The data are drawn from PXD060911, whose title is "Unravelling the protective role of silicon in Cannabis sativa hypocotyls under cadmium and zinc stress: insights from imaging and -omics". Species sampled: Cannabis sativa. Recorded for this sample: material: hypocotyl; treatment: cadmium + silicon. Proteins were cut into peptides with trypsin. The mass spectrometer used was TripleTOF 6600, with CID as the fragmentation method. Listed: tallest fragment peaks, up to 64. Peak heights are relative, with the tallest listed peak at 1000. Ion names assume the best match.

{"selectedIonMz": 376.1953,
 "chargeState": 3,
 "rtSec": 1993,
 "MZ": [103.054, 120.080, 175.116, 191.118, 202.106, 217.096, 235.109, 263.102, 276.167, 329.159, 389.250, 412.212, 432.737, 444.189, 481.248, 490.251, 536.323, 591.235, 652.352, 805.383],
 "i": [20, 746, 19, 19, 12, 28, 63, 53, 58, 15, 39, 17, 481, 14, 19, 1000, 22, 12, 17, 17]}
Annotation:
  120.080 immonium F
  175.116 y1
  235.109 a2
  263.102 b2
  276.167 y2
  329.159 DGR internal
  389.250 y3
  432.737 y7++
  481.248 y8-H2O++
  490.251 y8++
  536.323 y4
What it could be:
#1 FDGRDFLTR - near certain
PTMs: none
Chemical formula: C50H75N15O15
Calculated mass: 1125.5567 Da
Share of listed intensity explained: 94%
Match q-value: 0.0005
From protein: Trichome birefringence-like N-terminal domain-containing protein (F8388_025412, A0A7J6G0L6)
Species: Cannabis sativa
Order not fixed by the main ion series: G3-D5